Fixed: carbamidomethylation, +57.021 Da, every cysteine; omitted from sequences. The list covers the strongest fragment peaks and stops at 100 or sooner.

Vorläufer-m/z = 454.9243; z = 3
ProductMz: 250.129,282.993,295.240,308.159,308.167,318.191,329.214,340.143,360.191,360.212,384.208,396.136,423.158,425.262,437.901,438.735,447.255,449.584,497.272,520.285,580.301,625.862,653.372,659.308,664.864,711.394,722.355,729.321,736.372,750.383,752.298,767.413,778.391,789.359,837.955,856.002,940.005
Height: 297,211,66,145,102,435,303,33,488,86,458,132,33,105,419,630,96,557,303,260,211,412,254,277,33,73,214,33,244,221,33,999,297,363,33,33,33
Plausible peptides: {"NPLTAVNEVLHR": "90%"}
Elemental formula: C59H99N19O18
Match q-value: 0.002
Species: Chlamydomonas reinhardtii
Peak annotations: 308.159 is b3-NH3 | 384.208 is y6++ | 425.262 is y3 | 497.272 is b5 | 653.372 is y5 | 750.383 is y6-NH3 | 767.413 is y6

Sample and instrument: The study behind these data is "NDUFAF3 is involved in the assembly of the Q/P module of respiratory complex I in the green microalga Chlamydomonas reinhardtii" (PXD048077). Sample source (organism): Chlamydomonas reinhardtii. Conditions of this sample: material: purified mitochondria; extract: immunoprecipitation eluate. Digestion protease: trypsin. The mass spectrometer used for acquisition was Q Exactive.